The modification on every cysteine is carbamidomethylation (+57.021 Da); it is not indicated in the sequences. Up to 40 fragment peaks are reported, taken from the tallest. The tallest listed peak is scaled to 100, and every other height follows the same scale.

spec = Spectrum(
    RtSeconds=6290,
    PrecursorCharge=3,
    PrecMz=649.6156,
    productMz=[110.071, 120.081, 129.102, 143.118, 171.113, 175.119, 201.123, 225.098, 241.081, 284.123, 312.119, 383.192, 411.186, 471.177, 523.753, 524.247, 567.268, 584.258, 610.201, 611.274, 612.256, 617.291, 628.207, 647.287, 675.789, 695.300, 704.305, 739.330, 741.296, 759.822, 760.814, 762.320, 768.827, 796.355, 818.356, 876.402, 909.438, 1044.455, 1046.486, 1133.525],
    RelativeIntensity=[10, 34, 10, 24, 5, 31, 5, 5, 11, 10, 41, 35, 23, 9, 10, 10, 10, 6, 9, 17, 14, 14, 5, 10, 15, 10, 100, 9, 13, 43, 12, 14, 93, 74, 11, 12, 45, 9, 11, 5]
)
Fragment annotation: y1 = 175.119, y4 = 524.247, y5 = 611.274, y6 = 739.330, y7 = 796.355, y8 = 909.438, y9 = 1046.486, y9++ = 523.753, y10 = 1133.525, y10++ = 567.268, y11++ = 647.287, y12++ = 675.789, y13++ = 704.305, y14++ = 768.827, y15++ = 818.356, b2 = 241.081, b3 = 312.119, b4 = 411.186, y13-H2O++ = 695.300, y14-H2O++ = 759.822, a3 = 284.123, a4 = 383.192, int(AV-CO) = 143.118, int(AV) = 171.113, int(SH) = 225.098, imm. H = 110.071
ID: (-17.03)-QEAVEGGCSHLGQSYADR
Certainty: 99%
PTMs: cyclisation to pyroglutamate on the N-terminus; Molecular formula: C79H119N25O31S; Calculated monoisotopic mass: 1945.8225 Da; Mass error: +1.3 ppm; Share of listed intensity explained: 80%; Backbone bonds with an ion: 14 of 17; Species: Homo sapiens; Measured neutral mass: 1945.825 Da; Order taken from the database: Q1-E2, Y15-D17

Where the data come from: The biological source of the sample is Homo sapiens. Recorded for this sample: fraction: 05. Peptides were fragmented with HCD.